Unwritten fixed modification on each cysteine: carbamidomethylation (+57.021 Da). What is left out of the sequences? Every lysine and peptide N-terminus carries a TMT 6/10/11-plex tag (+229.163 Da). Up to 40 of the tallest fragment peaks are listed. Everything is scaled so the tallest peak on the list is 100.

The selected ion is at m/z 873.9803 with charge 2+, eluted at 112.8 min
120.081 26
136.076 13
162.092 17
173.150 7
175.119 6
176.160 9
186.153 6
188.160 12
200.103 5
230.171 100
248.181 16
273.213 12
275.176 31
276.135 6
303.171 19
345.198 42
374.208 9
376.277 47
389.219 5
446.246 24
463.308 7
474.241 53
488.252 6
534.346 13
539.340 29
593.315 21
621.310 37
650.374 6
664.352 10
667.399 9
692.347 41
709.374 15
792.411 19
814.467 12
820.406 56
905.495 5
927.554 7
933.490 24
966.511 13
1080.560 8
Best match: DEFAQLFQYK, probability 0.99
PTMs: only the fixed ones
Chemical formula: C77[13C]8H125N15[15N]2O22
Mass error: +3.8 ppm
Explained intensity: 75%
Bond coverage: 9 of 9
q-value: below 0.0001
Source protein: Autophagy-related protein 9A (Atg9a, Q68FE2)
Residues: 463-472
Protein's organism: Mus musculus
Stretches of unproven order: none
Explained peaks: tag ion (230.171), b5 (820.406), b2 (474.241), y1 (376.277), b1 (345.198), b4 (692.347), b3 (621.310), y2 (539.340), imm F (120.081), a2 (446.246), b6 (933.490), a3 (593.315), a5 (792.411), imm Y (136.076), y4 (814.467), a4 (664.352), y3 (667.399), b7 (1080.560), y5 (927.554), FQ internal (276.135), y3-NH3 (650.374), QLF internal (389.219), a6 (905.495), AQ internal (200.103)

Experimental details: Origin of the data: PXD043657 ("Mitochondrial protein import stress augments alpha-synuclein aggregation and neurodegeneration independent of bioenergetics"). Derived from Mus musculus. Experimental condition: material: spinal cord, Triton X-100 insoluble fraction; extract: 0.5% Triton X-100 insoluble fraction. The protease here was trypsin. These spectra were measured on Orbitrap Fusion Lumos.